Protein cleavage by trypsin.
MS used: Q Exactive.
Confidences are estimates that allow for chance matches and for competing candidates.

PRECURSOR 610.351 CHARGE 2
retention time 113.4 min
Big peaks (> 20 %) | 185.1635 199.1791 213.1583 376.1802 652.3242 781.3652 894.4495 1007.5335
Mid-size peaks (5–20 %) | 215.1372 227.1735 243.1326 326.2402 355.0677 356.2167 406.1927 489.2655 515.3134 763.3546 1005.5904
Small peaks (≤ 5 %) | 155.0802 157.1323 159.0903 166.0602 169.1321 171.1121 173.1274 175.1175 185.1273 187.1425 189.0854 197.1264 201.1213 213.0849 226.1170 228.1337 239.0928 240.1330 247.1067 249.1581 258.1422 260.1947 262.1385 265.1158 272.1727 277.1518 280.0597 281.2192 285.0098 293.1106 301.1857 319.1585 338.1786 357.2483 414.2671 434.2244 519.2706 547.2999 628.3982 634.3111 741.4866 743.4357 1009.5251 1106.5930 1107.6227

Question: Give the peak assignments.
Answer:
262.14 y2
319.16 y3
376.18 y4
489.27 y5
652.32 y6
781.37 y7
894.45 y8
1007.53 y9
1106.59 y10
213.16 b2
326.24 b3
634.31 y6-H2O
763.35 y7-H2O
185.16 a2
171.11 int. LG
199.18 int. II-CO
215.14 int. IE-CO
227.17 int. II
228.13 int. LGG
243.13 int. IE
249.16 int. YL-CO
265.12 int. EY-CO
277.15 int. YL
293.11 int. EY
356.22 int. IIE
406.19 int. IEY

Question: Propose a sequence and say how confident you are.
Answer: LVIIEYLGGDK (prob. 0.99)